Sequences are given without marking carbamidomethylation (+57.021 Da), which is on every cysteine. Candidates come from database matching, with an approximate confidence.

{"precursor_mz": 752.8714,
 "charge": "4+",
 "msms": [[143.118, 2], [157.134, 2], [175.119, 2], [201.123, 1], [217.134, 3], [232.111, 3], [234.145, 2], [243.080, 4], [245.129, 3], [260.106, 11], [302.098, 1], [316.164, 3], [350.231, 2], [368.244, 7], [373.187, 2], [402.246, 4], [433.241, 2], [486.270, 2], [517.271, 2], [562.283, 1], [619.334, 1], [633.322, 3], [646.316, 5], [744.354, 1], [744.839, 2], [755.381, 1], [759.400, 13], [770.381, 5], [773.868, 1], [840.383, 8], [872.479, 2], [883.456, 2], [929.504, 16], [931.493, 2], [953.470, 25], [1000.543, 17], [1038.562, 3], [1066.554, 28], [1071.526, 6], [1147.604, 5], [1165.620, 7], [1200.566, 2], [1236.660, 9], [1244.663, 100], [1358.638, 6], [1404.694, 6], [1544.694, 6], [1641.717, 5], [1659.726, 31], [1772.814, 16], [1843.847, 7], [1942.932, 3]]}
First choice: DADLRPGDIIVAIN(+0.98)GESAEGMLHAEAQSK (prob. 95%)
Error: +0.3 ppm
Explained intensity: 45%
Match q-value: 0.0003
Species: Homo sapiens
Order not shown by the fragments: D1-D3, L4-D8, G15-E16, S17-A18, G20-M21, A26-Q27, S28-K29
What each peak is: 234.145 = y2; 433.241 = y4; 562.283 = y5; 633.322 = y6; 770.381 = y7; 883.456 = y8; 1071.526 = y10; 1200.566 = y11; 1358.638 = y13; 1544.694 = y15; 1659.726 = y16; 1772.814 = y17; 1843.847 = y18; 1942.932 = y19; 302.098 = b3; 840.383 = b8; 953.470 = b9; 1066.554 = b10; 1165.620 = b11; 1236.660 = b12; 1641.717 = y16-H2O; 1147.604 = b11-H2O; 1038.562 = a10

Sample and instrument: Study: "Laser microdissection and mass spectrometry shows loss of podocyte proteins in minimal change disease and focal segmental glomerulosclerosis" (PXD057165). Taxonomy: Homo sapiens. Experimental condition: material: kidney glomeruli (laser-microdissected, FFPE biopsy); clinical group: membranous nephropathy. The protease here was trypsin. Mass spectrometer: Q Exactive.